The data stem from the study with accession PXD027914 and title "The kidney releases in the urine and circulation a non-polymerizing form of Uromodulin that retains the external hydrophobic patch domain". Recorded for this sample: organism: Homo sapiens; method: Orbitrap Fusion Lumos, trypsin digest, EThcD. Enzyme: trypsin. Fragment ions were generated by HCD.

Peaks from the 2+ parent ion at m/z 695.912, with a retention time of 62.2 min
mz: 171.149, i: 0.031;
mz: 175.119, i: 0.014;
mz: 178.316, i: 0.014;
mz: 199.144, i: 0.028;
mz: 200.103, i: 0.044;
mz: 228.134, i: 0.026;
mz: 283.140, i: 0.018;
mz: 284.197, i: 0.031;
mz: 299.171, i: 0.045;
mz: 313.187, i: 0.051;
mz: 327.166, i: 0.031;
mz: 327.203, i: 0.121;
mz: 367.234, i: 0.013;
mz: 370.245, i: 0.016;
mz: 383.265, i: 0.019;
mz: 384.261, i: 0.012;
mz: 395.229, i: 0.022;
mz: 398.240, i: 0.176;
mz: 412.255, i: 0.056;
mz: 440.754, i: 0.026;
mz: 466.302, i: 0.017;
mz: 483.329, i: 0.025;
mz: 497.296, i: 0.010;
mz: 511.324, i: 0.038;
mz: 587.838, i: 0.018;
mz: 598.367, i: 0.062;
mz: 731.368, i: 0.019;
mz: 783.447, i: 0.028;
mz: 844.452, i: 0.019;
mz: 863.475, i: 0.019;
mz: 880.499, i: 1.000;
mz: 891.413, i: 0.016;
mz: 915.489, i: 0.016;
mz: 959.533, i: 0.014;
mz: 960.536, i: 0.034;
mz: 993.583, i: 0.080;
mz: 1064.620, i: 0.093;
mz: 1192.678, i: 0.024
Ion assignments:
| m/z | ion |
|---|---|
| 171.15 | a2 |
| 175.12 | y1 |
| 199.14 | b2 |
| 200.10 | internal-QA |
| 228.13 | internal-VQ |
| 283.14 | internal-PGQ |
| 299.17 | internal-VQA |
| 313.19 | internal-QAL |
| 327.20 | b3 |
| 370.25 | a4 |
| 398.24 | b4 |
| 412.26 | internal-VQAL |
| 440.75 | y9++ |
| 483.33 | a5 |
| 497.30 | y10++ |
| 511.32 | b5 |
| 598.37 | y6 |
| 783.45 | y8 |
| 863.48 | y9-NH3 |
| 880.50 | y9 |
| 993.58 | y10 |
| 1064.62 | y11 |
| 1192.68 | y12 |
Suggested sequence: VVQALPGQPLAAAR - 99%
Modifications: none
Molecular formula: C62H107N19O17
Monoisotopic mass: 1389.8092 Da
Explained intensity: 87%
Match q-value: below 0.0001
Residues the ladder does not order: G7-Q8, P9-A13